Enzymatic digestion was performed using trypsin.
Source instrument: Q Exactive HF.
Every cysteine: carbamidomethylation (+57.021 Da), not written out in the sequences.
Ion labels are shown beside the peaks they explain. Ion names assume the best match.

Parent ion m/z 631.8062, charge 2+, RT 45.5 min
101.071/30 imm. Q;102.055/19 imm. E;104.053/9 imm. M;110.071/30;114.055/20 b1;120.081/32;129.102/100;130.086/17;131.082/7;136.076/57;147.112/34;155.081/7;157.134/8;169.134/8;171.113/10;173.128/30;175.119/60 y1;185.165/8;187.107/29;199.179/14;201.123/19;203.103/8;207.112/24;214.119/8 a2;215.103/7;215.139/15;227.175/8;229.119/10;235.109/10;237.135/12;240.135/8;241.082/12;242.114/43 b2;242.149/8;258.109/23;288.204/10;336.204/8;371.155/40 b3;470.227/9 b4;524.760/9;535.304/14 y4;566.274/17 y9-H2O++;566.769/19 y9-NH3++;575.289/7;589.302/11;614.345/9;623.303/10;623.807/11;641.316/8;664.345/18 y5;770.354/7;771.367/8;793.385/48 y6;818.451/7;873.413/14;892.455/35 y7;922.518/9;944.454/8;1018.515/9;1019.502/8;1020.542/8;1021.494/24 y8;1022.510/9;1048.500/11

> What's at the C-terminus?
Arginine (R).

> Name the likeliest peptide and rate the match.
[+42.0106]-AQEVEETMKR [confident]

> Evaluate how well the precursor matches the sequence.
The deviation from the calculated m/z of 631.8059 is +0.5 ppm.

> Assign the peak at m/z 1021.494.
m/z 1021.494 corresponds to y8, i.e. the last 8 residues (EVEETMKR), charge 1+.

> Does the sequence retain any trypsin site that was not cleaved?
Missed cleavage count: 1; located after K9.